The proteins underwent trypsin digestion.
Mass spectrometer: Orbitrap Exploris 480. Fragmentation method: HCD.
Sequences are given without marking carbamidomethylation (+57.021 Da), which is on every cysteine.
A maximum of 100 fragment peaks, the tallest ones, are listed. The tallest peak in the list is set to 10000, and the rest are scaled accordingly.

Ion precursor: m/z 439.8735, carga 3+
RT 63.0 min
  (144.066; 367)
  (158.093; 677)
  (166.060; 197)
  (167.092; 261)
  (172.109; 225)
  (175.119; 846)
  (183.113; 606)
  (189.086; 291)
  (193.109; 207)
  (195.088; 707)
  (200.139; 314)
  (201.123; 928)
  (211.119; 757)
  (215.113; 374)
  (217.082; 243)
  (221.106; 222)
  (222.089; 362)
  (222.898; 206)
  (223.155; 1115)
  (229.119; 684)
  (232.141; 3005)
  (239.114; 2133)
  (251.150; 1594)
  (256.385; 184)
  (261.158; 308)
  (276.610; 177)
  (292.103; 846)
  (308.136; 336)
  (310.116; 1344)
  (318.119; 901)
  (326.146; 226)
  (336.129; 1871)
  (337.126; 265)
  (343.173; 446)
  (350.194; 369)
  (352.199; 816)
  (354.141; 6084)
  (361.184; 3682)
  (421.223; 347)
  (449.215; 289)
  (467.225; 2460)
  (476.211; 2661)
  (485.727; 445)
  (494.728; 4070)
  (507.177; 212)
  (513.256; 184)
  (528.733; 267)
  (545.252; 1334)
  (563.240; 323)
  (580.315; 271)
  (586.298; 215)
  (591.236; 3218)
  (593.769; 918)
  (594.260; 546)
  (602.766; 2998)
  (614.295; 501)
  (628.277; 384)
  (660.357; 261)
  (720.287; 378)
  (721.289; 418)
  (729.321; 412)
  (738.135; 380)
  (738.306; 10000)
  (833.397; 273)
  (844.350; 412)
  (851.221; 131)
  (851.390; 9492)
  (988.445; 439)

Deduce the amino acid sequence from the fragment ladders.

Given a precursor m/z of 439.8735 and a charge of 3+, the neutral mass equals 1316.599 Da.

The y-ion series, read from the C-terminus, with a start of 19.018 (water plus a proton):
y1 175.119: +156.101 = R
y2 232.141: +57.022 = G
y3 361.184: +129.043 = E
y4 476.211: +115.027 = D
y5 591.236: +115.025 = D
y6 738.306: +147.070 = F
y7 851.390: +113.084 = L/I
y8 988.445: +137.055 = H
MH+ - last y ion: 329.16 = a gap (residues unknown)

Starting from a proton (1.007), the b series reads from the N-terminus:
b2 229.119: +228.112 = a mass that would fit D + L/I, or E + V, or M + P
b4 467.225: +238.106 = a mass that would fit H + T
b5 580.315: +113.090 = L/I

Between the cleavages of b 229.119 and y 988.445, by the precursor mass: 101.05 = T

Together the steps give [228.112]THLFDDEGR, with each open stretch written as its mass. Any L could be I.

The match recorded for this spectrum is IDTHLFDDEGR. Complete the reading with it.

228.112 = ID (calculated 228.111)
Its calculated mass is 1316.600 Da, and the precursor gives 1316.599.

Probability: 99%
Interpreted peaks:
738.306	y6
851.390	y7
354.141	internal-DTH
494.728	y8++
361.184	y3
591.236	y5
232.141	y2
602.766	y10++
476.211	y4
467.225	b4
239.114	internal-TH
336.129	internal-DTH-H2O
251.150	internal-HL
545.252	y9++
223.155	internal-HL-CO
201.123	a2
175.119	y1
352.199	internal-THL
211.119	internal-TH-CO
229.119	b2
158.093	y1-NH3
343.173	y3-H2O
485.727	y8-H2O++
988.445	y8
215.113	y2-NH3
261.158	internal-LF
189.086	internal-DT-CO
449.215	b4-H2O
580.315	b5
217.082	internal-DT
221.106	internal-TH-H2O
507.177	internal-FDDE